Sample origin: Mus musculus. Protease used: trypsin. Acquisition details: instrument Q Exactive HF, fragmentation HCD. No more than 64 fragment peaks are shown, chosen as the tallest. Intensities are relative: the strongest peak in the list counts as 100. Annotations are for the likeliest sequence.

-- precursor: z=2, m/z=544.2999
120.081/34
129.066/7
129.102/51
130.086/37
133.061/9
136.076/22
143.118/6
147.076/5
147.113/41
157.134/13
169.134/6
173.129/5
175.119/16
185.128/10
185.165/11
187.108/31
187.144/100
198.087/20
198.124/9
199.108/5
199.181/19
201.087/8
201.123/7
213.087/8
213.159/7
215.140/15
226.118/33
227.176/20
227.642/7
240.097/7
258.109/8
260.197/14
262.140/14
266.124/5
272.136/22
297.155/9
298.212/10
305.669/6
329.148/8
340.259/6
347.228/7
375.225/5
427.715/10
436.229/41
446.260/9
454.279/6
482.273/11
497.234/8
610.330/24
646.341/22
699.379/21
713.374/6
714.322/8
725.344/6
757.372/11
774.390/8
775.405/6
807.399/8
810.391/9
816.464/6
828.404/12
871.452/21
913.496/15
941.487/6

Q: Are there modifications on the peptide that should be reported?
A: No, nothing to report.

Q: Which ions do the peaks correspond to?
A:
ion	m/z
y1	147.113
y2	260.197
y3	347.228
y7	816.464
b2	272.136
b4	482.273
b5	610.330
b5^2+	305.669
b7	828.404
b8	941.487
y1-H2O	129.102
y1-NH3	130.086
b5-NH3^2+	297.155
b7-H2O	810.391
a4	454.279
a8	913.496

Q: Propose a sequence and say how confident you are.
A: RDPIQMSLK
Certainty: 99%

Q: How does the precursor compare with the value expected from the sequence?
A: The expected m/z is 544.3001, making the error -0.3 ppm.